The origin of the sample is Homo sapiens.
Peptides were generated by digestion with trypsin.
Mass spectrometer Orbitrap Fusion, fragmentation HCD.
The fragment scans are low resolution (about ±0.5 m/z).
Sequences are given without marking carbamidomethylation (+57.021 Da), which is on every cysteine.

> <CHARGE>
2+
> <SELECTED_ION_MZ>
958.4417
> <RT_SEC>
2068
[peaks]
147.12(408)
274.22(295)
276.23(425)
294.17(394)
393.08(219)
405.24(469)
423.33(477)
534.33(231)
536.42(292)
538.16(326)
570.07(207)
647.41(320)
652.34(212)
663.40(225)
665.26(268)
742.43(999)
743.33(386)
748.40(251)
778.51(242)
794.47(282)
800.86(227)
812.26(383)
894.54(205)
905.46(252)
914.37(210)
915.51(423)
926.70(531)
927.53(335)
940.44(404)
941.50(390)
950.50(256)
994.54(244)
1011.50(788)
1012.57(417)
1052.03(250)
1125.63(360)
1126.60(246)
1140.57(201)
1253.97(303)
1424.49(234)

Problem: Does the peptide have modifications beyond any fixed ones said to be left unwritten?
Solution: Yes, record oxidation on M1.

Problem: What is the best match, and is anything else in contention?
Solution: M[Oxidation]QEEEKNPNTEFYLK (0.99)

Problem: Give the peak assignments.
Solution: 1011.50: y_8, 423.33: y_3, 405.24: b_3, 276.23: b_2, 1012.57: y_8 M+1, 147.12: y_1, 1125.63: y_9, 905.46: b_7, 1126.60: y_9 M+1, 994.54: y_8-17, 534.33: b_4, 663.40: b_5, 914.37: y_7

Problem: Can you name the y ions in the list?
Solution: y1, y3, y7, y8 and y9.